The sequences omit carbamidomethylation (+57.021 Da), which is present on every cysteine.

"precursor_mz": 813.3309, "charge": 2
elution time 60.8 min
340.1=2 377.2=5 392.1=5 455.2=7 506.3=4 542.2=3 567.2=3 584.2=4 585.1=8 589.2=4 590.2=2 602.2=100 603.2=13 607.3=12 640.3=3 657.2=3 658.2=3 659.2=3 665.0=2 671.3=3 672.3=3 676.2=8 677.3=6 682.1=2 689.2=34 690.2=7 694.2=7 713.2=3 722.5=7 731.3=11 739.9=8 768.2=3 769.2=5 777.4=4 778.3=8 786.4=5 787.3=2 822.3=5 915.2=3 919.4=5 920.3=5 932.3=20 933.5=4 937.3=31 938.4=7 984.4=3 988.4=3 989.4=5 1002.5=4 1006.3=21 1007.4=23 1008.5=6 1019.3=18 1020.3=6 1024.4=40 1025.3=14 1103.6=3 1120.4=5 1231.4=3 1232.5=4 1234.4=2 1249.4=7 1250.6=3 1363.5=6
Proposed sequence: YLDNTSQDSPQNDE [very strong, 99%]
PTMs: none | Formula: C65H96N18O31 | Theoretical neutral mass: 1624.6489 Da | Mass error: -1.0 ppm | Explained intensity: 78% | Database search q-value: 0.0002
Peak identities:
377.2 → y3
392.1 → b3
506.3 → b4
584.2 → y5-18
585.1 → y5-17
589.2 → b5-18
602.2 → y5
603.2 → y5 isotope
607.3 → b5
676.2 → b6-18
689.2 → y6
690.2 → y6 isotope
694.2 → b6
822.3 → b7
915.2 → y8-17
919.4 → b8-18
920.3 → b8-17
932.3 → y8
937.3 → b8
938.4 → b8 isotope
1006.3 → b9-18
1007.4 → b9-17
1008.5 → b9-17 isotope
1019.3 → y9
1020.3 → y9 isotope
1024.4 → b9
1025.3 → b9 isotope
1120.4 → y10
1231.4 → b11-18
1232.5 → b11-17
1234.4 → y11
1249.4 → b11
1250.6 → b11 isotope
1363.5 → b12

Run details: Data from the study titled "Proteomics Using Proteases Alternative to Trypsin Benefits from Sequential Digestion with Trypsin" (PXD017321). Derived from Schizosaccharomyces pombe OY26. Recorded for this sample: strain: oy26; material: whole cell lysate; extract: in-gel digest with GluC. The enzyme used for digestion was Glu-C. Spectra from LTQ Orbitrap Elite, fragmentation method CID. Fragments were measured at unit resolution, so match them within 0.5 m/z.